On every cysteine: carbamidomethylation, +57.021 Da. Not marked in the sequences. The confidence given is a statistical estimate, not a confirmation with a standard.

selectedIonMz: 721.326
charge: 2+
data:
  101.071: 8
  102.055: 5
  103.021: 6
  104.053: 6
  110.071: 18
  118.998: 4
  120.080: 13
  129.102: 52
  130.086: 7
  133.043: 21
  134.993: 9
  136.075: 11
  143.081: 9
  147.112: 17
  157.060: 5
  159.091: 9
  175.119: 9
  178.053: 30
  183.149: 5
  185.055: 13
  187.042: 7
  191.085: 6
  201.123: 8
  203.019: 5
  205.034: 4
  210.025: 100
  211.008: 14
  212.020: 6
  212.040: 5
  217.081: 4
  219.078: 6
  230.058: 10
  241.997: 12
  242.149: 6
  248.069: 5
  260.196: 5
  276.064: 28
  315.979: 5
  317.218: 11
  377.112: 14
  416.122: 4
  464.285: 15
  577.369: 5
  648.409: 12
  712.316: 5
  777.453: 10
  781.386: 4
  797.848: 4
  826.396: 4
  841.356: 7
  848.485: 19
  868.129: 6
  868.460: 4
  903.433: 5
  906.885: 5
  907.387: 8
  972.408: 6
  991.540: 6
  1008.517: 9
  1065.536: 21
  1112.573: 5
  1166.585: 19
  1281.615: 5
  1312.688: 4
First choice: CDTGCAEALFGLK (0.99)
Modified residues: only the fixed ones
Monoisotopic mass: 1440.6377 Da
Matched intensity: 42%
Bonds covered: 12 of 12
From protein: ATPase family AAA domain-containing protein 5 (Atad5, Q4QY64)
Residues: 1441-1453
Measured neutral mass: 1440.637 Da
Order not fixed by the main ion series: none
Ion assignments:
129.102  y(1)-H2O
276.064  b(2)
133.043  a(1)
1065.536  y(10)
848.485  y(8)
1166.585  y(11)
147.112  y(1)
464.285  y(4)
377.112  b(3)
120.080  imm F
648.409  y(6)
317.218  y(3)
777.453  y(7)
1008.517  y(9)
130.086  y(1)-NH3
577.369  y(5)
260.196  y(2)
248.069  a(2)
712.316  parent-H2O²⁺
102.055  imm E
1281.615  y(12)
416.122  b(4)-H2O

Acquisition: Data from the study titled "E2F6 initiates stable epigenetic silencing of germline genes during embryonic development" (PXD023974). The sample derives from Mus musculus. Sample conditions: strain: E14TG2a embryonic stem cells; material: nuclear extract; genotype: 3xHA-E2F6 expressing; treatment: anti-HA immunoprecipitation. Tandem mass spectra were obtained on Q Exactive Plus.